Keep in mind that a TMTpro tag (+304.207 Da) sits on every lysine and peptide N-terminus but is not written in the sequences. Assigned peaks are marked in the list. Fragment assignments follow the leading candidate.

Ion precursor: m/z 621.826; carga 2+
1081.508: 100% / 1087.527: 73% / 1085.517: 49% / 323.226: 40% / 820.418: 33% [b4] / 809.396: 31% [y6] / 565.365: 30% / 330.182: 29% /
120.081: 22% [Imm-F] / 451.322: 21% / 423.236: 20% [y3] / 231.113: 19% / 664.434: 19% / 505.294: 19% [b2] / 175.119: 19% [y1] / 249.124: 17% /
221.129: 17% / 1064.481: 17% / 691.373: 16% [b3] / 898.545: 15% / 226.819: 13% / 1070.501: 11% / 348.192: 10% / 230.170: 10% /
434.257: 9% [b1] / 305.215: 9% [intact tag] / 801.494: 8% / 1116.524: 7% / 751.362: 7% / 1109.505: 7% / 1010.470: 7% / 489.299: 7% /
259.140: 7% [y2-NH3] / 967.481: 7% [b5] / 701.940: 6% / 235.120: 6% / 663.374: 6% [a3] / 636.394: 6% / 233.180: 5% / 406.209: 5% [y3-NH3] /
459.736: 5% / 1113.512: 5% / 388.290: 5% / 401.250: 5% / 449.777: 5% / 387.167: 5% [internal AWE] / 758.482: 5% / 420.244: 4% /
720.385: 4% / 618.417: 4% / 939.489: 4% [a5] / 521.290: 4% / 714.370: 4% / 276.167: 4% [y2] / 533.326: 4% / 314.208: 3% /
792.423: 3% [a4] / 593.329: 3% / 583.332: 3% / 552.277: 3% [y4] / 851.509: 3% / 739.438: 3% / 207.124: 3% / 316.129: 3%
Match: EAWEFTR - 99%
Modified residues: only the fixed ones | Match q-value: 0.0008 | Order taken from the database: none

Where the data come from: The proteins had been digested by trypsin. For these measurements the instrument was Orbitrap Fusion Lumos.